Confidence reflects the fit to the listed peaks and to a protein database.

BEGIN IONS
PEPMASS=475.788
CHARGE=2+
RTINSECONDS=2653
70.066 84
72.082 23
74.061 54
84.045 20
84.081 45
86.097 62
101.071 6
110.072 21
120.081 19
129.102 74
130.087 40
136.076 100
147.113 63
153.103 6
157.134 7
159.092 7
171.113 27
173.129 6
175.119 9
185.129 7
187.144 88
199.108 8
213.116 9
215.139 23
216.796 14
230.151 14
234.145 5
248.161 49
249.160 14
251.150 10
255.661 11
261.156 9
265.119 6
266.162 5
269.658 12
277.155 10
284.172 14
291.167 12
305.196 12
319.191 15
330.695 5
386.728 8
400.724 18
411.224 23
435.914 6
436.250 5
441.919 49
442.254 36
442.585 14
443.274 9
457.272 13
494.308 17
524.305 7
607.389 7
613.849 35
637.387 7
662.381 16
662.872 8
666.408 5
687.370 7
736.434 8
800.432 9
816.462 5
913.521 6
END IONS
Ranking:
  TLELPLHK	firm
PTMs: none; Calculated monoisotopic mass: 949.5597 Da; Share of listed intensity explained: 47%; Bonds covered: 5 of 7; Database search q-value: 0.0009; From protein: U3 small nucleolar RNA-associated protein 14 homolog A (Utp14a, Q640M1); Protein positions: 115-122; Residues the ladder does not order: T1-L2, P5-L6
Interpreted peaks: 147.113 y1 +K, 284.172 y2 +H, 494.308 y4 +PL, 607.389 y5 +L, 736.434 y6 +E, 215.139 b2 +TL, 457.272 b4 +EL, 129.102 y1-H2O, 130.087 y1-NH3, 266.162 y2-H2O, 74.061 a1, 187.144 a2, 70.066 immonium P, 84.045 immonium E-H2O, 84.081 immonium K-NH3, 86.097 immonium L/I, 110.072 immonium H

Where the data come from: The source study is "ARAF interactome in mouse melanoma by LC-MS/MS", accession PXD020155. Organism: Mus musculus. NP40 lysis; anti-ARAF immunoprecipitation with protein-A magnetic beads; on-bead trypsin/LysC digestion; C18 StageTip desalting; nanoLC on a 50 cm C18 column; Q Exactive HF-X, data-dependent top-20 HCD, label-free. Recorded for this sample: strain: NRAS-mutated mouse melanoma cells; material: cultured melanoma cells; medium: HAM F-12 with 10% fetal bovine serum; extract: anti-ARAF immunoprecipitation, on-bead tryptic digest. The protease here was trypsin. Instrument: Q Exactive HF-X (fragmentation by HCD).